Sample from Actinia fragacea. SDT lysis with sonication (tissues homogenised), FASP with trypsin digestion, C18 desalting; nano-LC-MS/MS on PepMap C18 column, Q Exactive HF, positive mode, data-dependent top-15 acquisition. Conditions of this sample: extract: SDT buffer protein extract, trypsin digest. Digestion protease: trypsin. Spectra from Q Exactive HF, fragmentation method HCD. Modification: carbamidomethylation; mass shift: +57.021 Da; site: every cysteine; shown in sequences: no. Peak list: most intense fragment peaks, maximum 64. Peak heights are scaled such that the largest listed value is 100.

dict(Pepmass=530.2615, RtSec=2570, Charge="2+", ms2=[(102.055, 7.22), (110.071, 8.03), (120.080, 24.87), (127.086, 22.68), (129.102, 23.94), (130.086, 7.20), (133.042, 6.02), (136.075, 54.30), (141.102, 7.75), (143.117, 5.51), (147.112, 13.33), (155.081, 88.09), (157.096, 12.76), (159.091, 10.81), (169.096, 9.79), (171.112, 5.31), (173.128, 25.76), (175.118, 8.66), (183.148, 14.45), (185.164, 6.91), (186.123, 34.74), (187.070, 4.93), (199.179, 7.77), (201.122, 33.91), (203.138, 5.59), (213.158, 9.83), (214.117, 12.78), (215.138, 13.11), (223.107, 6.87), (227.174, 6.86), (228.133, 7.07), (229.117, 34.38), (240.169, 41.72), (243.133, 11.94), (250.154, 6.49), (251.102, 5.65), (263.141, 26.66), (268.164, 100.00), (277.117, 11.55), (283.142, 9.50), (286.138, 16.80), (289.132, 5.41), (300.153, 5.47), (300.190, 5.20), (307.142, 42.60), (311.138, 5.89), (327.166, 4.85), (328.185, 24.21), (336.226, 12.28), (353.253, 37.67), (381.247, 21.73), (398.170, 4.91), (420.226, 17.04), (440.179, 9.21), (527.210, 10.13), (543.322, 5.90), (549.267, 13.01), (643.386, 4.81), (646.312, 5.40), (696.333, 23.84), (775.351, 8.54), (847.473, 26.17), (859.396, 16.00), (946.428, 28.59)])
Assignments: 147.112 (y(1)+), 307.142 (y(2)+), 420.226 (y(3)+), 549.267 (y(4)+), 696.333 (y(5)+), 859.396 (y(6)+), 946.428 (y(7)+), 201.122 (b(2)+), 129.102 (y(1)-H2O+), 130.086 (y(1)-NH3+), 289.132 (y(2)-H2O+), 173.128 (a(2)+), 398.170 (SYF internal), 440.179 (YFE internal), 527.210 (SYFE internal), 102.055 (E immonium), 120.080 (F immonium), 133.042 (C(cam) immonium), 136.075 (Y immonium)
Candidate: ISYFEICK, 99%
Elemental formula: C49H74N10O14S; Calculated mass: 1058.5107 Da; Intensity explained: 33%; Bond coverage: 7 of 7; From protein: Acidic mammalian chitinase-like (LOC116288316, A0A6P8HE76); Residues: 299-306; Termini: one end was not made by the enzyme